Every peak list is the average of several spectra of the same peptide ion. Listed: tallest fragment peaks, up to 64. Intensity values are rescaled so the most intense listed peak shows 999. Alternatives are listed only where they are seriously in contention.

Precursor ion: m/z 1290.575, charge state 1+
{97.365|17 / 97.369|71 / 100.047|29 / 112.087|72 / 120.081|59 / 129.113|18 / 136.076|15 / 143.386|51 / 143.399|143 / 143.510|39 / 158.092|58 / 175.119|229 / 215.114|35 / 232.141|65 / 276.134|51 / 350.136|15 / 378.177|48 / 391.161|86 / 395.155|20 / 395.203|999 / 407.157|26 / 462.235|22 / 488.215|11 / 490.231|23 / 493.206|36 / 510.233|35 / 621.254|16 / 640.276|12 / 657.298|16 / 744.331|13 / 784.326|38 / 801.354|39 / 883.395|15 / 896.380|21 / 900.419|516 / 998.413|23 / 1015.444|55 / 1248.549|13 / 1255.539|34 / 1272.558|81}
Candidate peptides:
* FQDVGSFDYGR [99%]
PTMs: none
Elemental formula: C58H79N15O19
Share of listed intensity explained: 80%
Source protein: Outer membrane porin C (ompC, P06996)
Residues: 103-113
Protein's organism: Escherichia coli
Peaks accounted for: 112.087 (immonium R-NH3); 120.081 (immonium F); 129.113 (immonium R); 136.076 (immonium Y); 175.119 (y(1)); 232.141 (y(2)); 276.134 (b(2)); 350.136 (SFD internal); 391.161 (b(3)); 395.203 (y(3)); 407.157 (GSFD internal); 462.235 (a(4)); 490.231 (b(4)); 510.233 (y(4)); 640.276 (y(5)-NH3); 657.298 (y(5)); 744.331 (y(6)); 784.326 (y(7)-NH3); 801.354 (y(7)); 883.395 (y(8)-NH3); 896.380 (b(8)); 900.419 (y(8)); 998.413 (y(9)-NH3); 1015.444 (y(9)); 1272.558 (parent-H2O)

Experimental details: The sample was taken from Escherichia coli. The data were collected using HCD fragmentation.